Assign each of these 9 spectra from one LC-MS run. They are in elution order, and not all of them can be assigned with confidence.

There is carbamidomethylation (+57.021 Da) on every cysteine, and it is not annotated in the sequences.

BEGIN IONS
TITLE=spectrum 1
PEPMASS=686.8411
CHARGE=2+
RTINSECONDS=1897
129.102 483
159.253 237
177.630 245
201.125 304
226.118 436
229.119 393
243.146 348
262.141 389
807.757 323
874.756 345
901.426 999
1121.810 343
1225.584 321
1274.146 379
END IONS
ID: VENKPAAEVGDDK as its M+1 isotope - fairly confident, 85%; alternatively another sequence or form - doubtful, 15%
Modified residues: none | Calculated mass: 1370.6678 Da | Explained intensity: 58% | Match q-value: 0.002 | Order taken from the database: V1-E2, N3-K4, P5-D11
Fragment annotation: y1-H2O at 129.102; a2 at 201.125; b2 at 229.119; NK internal at 243.146; y2 at 262.141; y9 at 901.426; b12 at 1225.584

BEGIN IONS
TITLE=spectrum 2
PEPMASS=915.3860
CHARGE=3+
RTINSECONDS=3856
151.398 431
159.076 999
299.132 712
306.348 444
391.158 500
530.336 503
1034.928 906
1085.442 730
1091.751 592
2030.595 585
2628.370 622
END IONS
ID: SAASAGETSDEAQVESDGEKEDSDNSK as its M+1 isotope - tentative, 60%; alternatively another sequence or form - tentative, 40%
Fragment annotation: b2 at 159.076; b4-H2O at 299.132; y19 2+ at 1034.928; y20 2+ at 1085.442

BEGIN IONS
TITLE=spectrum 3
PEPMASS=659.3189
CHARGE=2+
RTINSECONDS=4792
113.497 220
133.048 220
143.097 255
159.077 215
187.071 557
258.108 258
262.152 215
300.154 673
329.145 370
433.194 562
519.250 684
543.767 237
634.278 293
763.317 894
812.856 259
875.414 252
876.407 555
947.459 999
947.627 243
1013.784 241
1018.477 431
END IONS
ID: GEIAAIEN[Deamidated]GEASR - confident, 99%
Modified residues: deamidation on N8 | Calculated mass: 1316.6208 Da | Error: +1.8 ppm | Explained intensity: 55% | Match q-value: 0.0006 | Order taken from the database: G1-E2, G9-A11, S12-R13
Fragment annotation: a2 at 159.077; b2 at 187.071; GEA internal at 258.108; y2 at 262.152; b3 at 300.154; y5 at 519.250; y6 at 634.278; y7 at 763.317; y8 at 876.407; y10 at 1018.477

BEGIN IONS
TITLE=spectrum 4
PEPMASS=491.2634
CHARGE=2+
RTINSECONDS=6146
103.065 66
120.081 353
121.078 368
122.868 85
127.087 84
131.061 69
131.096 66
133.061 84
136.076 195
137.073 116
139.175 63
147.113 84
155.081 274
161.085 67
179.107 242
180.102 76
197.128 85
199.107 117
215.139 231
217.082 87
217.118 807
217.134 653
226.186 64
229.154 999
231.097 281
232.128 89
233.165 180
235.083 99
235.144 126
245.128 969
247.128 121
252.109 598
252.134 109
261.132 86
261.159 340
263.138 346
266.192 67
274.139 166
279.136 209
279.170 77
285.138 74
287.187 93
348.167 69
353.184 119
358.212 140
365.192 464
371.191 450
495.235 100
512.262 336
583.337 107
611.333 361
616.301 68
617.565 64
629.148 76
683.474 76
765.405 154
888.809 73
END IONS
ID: NHLFVPGPT - confident, 99%
Modified residues: none | Calculated mass: 980.5080 Da | Error: +4.4 ppm | Explained intensity: 37% | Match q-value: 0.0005 | Termini: one end was not made by the enzyme | Order taken from the database: N1-H2, P8-T9
Fragment annotation: Imm-F at 120.081; y2-H2O at 199.107; y2 at 217.118; b2-NH3 at 235.083; b2 at 252.109; PGP internal at 252.134; y3 at 274.139; b3-NH3 at 348.167; y4-H2O at 353.184; b3 at 365.192; y4 at 371.191; b4-NH3 at 495.235; b4 at 512.262; a5 at 583.337; b5 at 611.333; b7 at 765.405

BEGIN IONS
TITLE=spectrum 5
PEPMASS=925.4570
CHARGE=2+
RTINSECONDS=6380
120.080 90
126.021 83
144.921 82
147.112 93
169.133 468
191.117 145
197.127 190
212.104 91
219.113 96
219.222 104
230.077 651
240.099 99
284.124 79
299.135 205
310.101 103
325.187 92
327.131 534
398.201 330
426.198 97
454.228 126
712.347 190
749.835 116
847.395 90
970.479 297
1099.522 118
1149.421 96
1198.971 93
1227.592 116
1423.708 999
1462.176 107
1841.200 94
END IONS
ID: DNPVPVQEPESVGEQPK as its M+1 isotope - fairly confident, 90%
Modified residues: none | Calculated mass: 1847.8901 Da | Explained intensity: 77% | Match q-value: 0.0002 | Order taken from the database: D1-N2, P5-V6, P9-P16
Fragment annotation: y1 at 147.112; PV-CO internal at 169.133; PV internal at 197.127; NP internal at 212.104; b2 at 230.077; a3 at 299.135; b3-NH3 at 310.101; PVQ internal at 325.187; b3 at 327.131; a4 at 398.201; b4 at 426.198; PVQE internal at 454.228; y13 2+ at 712.347; y9 at 970.479; y10 at 1099.522; y11 at 1227.592; y13 at 1423.708

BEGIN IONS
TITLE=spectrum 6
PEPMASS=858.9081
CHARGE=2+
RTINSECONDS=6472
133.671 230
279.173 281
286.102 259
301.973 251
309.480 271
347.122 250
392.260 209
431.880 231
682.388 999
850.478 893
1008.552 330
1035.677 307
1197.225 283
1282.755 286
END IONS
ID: DCTFANSAPAPPGGAVGK - tentative, 60%; alternatively another sequence or form - tentative, 40%
Fragment annotation: y8 at 682.388; y10 at 850.478; y12 at 1008.552

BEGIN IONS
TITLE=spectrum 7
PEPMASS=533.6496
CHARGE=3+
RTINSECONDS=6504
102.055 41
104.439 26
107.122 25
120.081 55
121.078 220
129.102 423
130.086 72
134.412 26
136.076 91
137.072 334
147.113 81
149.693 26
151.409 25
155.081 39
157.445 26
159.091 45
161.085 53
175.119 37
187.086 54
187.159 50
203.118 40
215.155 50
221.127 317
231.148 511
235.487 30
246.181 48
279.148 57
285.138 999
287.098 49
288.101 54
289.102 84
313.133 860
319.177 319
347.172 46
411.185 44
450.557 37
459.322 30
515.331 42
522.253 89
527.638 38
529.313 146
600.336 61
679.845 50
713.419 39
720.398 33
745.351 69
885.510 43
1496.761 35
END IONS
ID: KATELGLEVKPWVK as its M+1 isotope - fairly confident, 90%
Modified residues: none | Calculated mass: 1596.9239 Da | Explained intensity: 17% | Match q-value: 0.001 | Order taken from the database: K1-G6, E8-K10, P11-W12
Fragment annotation: Imm-E at 102.055; y1-H2O at 129.102; y1-NH3 at 130.086; y1 at 147.113; Imm-W at 159.091; y2 at 246.181; prec-NH3 3+ at 527.638; y4 at 529.313; b6 at 600.336; b7 at 713.419

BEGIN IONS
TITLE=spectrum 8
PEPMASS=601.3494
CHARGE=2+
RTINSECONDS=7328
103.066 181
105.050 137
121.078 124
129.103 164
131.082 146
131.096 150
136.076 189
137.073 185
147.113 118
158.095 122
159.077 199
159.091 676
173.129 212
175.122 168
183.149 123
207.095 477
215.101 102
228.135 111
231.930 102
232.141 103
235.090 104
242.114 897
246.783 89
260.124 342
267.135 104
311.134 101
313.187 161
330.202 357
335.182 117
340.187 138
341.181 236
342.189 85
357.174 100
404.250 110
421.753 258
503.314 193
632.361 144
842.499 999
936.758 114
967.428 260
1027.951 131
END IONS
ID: SATVPIEVGSLK as its M+1 isotope - confident, 99%
Modified residues: none | Calculated mass: 1199.6762 Da | Explained intensity: 49% | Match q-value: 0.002 | Order taken from the database: S1-A2, P5-I6, G9-L11
Fragment annotation: y1-H2O at 129.103; a2 at 131.082; y1 at 147.113; b2 at 159.077; b3-H2O at 242.114; b3 at 260.124; y3-NH3 at 330.202; PIE internal at 340.187; b4-H2O at 341.181; y4 at 404.250; y8 2+ at 421.753; y5 at 503.314; y6 at 632.361; y8 at 842.499

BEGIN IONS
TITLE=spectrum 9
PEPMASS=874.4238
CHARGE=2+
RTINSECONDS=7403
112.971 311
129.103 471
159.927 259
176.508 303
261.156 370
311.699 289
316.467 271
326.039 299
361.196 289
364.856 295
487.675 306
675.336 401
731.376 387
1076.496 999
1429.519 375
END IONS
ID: KAQDDICAAVEAVDGGK as its M+1 isotope - tentative, 60%; alternatively another sequence or form - tentative, 40%
Fragment annotation: y1-H2O at 129.103; y3 at 261.156; y7 at 675.336; y11 at 1076.496

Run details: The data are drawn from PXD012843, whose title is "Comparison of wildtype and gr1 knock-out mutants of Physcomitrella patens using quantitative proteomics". The sample was prepared from Physcomitrium patens. Sample details: material: protonema; treatment: high light; time: 1 h; mixed genotypes: wild type background (plastid roGFP2 sensor line) and gr1 knockout. Proteins were proteolysed with trypsin. Spectra from Q Exactive, fragmentation method HCD.